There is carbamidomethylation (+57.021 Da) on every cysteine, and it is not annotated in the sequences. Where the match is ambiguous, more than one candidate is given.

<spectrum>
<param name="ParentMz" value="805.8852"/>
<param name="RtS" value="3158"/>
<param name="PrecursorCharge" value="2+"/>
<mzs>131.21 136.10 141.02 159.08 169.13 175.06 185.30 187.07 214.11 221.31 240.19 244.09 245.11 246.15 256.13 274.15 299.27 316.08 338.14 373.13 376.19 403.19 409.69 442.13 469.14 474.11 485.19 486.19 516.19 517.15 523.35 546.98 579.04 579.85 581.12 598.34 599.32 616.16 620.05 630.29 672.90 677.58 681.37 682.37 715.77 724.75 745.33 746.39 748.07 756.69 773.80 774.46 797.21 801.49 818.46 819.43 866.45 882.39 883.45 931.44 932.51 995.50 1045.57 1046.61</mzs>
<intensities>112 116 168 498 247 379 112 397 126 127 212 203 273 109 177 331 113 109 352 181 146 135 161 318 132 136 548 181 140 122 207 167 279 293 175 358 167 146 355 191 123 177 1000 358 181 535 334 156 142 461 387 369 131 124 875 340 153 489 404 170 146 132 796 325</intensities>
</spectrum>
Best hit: VSADENLHM(ox)IFYR
Reliability: very high, 99%
Modifications: oxidation on M9
Error: -0.0 ppm
Explained intensity: 34%
Backbone bonds with an ion: 10 of 12
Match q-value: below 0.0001
Organism: Mycolicibacterium smegmatis
Precursor neutral mass: 1609.756 Da
Residues whose order the peaks leave open: V1-S2, E5-N6
Peaks accounted for: 136.10 [imm. Y], 159.08 [a2], 169.13 [b2-H2O], 175.06 [y1], 187.07 [b2], 240.19 [b3-H2O], 338.14 [y2], 373.13 [b4], 474.11 [a5], 485.19 [y3], 486.19 [y3 iso1], 598.34 [y4], 599.32 [y4 iso1], 616.16 [b6], 620.05 [y9(2+)], 677.58 [y10(2+)], 745.33 [y5], 746.39 [y5 iso1], 866.45 [b8], 882.39 [y6], 995.50 [y7]

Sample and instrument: In terms of species, the sample is from Mycolicibacterium smegmatis. Sample conditions: material: whole cells; medium: Middlebrook 7H9; time: mid-exponential phase (OD600 0.8); genotype: nagA deletion mutant. Digestion was done with trypsin. The instrument was Orbitrap Fusion. Low-resolution MS/MS; allow 0.5 m/z on fragment masses.